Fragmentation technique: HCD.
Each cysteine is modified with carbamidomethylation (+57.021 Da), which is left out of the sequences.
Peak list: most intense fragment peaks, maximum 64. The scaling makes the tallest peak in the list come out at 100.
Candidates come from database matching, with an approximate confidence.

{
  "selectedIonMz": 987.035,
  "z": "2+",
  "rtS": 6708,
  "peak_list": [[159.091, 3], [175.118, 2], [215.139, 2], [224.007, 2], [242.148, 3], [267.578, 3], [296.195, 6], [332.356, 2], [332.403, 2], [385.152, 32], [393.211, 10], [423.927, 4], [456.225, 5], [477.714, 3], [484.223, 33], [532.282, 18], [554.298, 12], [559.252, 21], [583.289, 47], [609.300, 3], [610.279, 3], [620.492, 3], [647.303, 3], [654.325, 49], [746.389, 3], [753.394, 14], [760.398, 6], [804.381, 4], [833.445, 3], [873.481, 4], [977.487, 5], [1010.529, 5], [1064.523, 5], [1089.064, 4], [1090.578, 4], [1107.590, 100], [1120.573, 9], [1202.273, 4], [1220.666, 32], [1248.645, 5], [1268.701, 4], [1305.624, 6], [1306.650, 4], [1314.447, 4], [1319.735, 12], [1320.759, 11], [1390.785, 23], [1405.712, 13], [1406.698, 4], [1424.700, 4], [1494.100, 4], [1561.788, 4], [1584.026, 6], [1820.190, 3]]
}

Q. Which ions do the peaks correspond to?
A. 175.118 y1; 532.282 y6; 647.303 y7; 760.398 y8; 873.481 y9; 1010.529 y10; 1107.590 y11; 554.298 y11++; 1220.666 y12; 1319.735 y13; 1390.785 y14; 385.152 b3; 484.223 b4; 583.289 b5; 654.325 b6; 753.394 b7; 1090.578 y11-NH3; 456.225 a4

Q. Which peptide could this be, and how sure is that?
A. (-17.03)-QLCVVAVLPHILDTGAAGR (confident)

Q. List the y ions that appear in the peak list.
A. y1, y6, y7, y8, y9, y10, y11, y12, y13 and y14.

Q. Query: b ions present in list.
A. b3, b4, b5, b6 and b7.

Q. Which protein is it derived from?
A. Protein disulfide-isomerase A6 (PDIA6, Q15084), residues 295 to 313.

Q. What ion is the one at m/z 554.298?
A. The ion observed at m/z 554.298 is y11++. It represents the last 11 residues (PHILDTGAAGR), charge 2+.